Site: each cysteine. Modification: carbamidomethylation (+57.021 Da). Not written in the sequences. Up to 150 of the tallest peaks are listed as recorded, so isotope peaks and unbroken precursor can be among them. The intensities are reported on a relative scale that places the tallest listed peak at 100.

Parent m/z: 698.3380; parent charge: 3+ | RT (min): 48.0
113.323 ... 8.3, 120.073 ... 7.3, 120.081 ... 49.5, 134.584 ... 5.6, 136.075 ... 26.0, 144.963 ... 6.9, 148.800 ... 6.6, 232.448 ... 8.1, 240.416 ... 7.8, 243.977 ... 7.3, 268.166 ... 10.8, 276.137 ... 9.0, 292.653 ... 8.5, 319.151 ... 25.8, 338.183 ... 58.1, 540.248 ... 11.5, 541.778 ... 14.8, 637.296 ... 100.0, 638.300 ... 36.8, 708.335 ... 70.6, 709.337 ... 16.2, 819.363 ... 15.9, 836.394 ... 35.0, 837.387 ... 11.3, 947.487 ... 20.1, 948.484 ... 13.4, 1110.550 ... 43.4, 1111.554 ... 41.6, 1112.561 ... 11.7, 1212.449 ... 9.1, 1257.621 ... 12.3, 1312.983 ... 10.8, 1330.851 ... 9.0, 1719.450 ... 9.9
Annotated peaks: 637.30 = y5, 708.34 = y6, 338.18 = y2, 120.08 = imm(F), 1110.55 = b10, 1111.55 = b10 M+1, 638.30 = y5 M+1, 836.39 = y7, 136.08 = imm(Y), 319.15 = y5++, 947.49 = b9, 709.34 = y6 M+1, 819.36 = y7-NH3, 948.48 = b9 M+1, 1257.62 = b11, 1112.56 = b10 M+2, 540.25 = y4, 268.17 = b3, 276.14 = internal-FQ
Top hit: GPLVKYSSDYFQAPSDYR (probable, 90%)
Modified residues: none; Elemental formula: C96H137N23O30; Monoisotopic mass: 2091.9902 Da; Error: +1.0 ppm; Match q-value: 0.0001; Protein match: Galectin-3-binding protein (LGALS3BP, Q08380); Taxon: Homo sapiens; Measured neutral mass: 2091.992 Da

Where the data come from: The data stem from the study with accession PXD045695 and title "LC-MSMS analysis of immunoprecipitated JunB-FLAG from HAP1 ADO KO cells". The sample derives from Homo sapiens. Recorded for this sample: strain: HAP1; material: cells; genotype: ADO knockout, transfected with JUNB-FLAG plasmid; health: chronic myelogenous leukemia derived cell line; treatment: non-targeting control siRNA; dose: 25 nM siRNA; medium: IMDM; extract: JUNB-FLAG immunoprecipitation (Flag-Trap), Arg-C digest. Recorded with HCD fragmentation (instrument: Orbitrap Eclipse).